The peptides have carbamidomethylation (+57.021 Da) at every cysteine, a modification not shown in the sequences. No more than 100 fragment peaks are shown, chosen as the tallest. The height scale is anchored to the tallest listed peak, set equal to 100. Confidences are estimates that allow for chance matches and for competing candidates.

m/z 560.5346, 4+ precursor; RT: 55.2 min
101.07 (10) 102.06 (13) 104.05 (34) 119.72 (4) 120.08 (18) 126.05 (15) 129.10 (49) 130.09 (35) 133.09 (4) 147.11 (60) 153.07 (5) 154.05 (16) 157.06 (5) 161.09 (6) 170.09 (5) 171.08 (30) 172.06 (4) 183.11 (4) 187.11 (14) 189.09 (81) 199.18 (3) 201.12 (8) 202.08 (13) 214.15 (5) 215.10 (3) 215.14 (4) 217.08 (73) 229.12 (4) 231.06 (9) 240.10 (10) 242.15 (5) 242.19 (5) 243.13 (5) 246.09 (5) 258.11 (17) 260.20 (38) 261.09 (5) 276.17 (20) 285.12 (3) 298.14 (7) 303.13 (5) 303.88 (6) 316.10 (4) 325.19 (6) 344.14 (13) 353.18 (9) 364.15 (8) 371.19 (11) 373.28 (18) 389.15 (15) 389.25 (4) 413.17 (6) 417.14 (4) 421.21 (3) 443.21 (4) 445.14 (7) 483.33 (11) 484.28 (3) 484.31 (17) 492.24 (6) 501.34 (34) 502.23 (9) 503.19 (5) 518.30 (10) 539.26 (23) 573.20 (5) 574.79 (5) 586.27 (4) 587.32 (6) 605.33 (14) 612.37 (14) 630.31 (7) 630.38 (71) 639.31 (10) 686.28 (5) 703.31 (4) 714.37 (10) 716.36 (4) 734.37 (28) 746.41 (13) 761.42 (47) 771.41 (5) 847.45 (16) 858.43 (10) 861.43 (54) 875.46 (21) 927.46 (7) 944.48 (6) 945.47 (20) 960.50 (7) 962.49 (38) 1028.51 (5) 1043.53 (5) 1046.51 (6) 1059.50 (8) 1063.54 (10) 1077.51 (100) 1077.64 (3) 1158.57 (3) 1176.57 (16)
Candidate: SEFKLELDDVTSNMEQIIK (prob. 0.99)
PTMs: none
Molecular formula: C97H159N23O35S
Monoisotopic mass: 2238.1090 Da
Precursor mass error: +0.1 ppm
Backbone bonds with an ion: 16 of 18
Stretches of unproven order: S1-E2
Interpreted peaks: [(101.07, "imm Q"), (102.06, "imm E"), (104.05, "imm M"), (120.08, "imm F"), (129.10, "y1-H2O"), (130.09, "y1-NH3"), (147.11, "y1"), (183.11, "internal VT-H2O"), (187.11, "internal DV-CO"), (189.09, "a2"), (201.12, "internal VT"), (202.08, "internal SN"), (214.15, "internal QI-CO"), (215.10, "internal DV"), (215.14, "internal LE-CO"), (217.08, "b2"), (229.12, "internal LD"), (231.06, "internal DD"), (240.10, "internal EQ-H2O"), (242.15, "internal QI"), (242.19, "y2-H2O"), (243.13, "internal LE"), (246.09, "internal NM"), (258.11, "internal EQ"), (260.20, "y2"), (261.09, "internal ME"), (276.17, "internal FK"), (285.12, "internal TSN-H2O"), (303.13, "internal TSN"), (344.14, "internal LDD"), (353.18, "internal EQI-H2O"), (364.15, "b3"), (371.19, "internal EQI"), (373.28, "y3"), (389.15, "internal MEQ"), (389.25, "internal FKL"), (443.21, "internal LDDV"), (483.33, "y4-H2O"), (484.28, "internal EQII"), (484.31, "y4-NH3"), (492.24, "b4"), (501.34, "y4"), (502.23, "internal MEQI"), (503.19, "internal NMEQ"), (518.30, "internal EFKL"), (539.26, "b9²⁺"), (587.32, "b5-H2O"), (605.33, "b5"), (612.37, "y5-H2O"), (630.31, "b11-H2O²⁺"), (630.38, "y5"), (639.31, "b11²⁺"), (716.36, "b6-H2O"), (734.37, "b6"), (761.42, "y6"), (847.45, "b7"), (858.43, "y7-NH3"), (875.46, "y7"), (944.48, "b8-H2O"), (1046.51, "y9-NH3"), (1059.50, "b9-H2O"), (1063.54, "y9"), (1077.51, "b9"), (1158.57, "b10-H2O"), (1176.57, "b10")]

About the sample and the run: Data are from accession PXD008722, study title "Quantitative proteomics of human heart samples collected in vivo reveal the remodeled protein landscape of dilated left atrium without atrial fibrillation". Source organism: Homo sapiens. Sample conditions: material: right atrium biopsy; clinical group: mitral valve regurgitation; fraction: 9. Proteolytic enzyme: trypsin. The peptide ions were fragmented by HCD; the mass spectrometer was Q Exactive.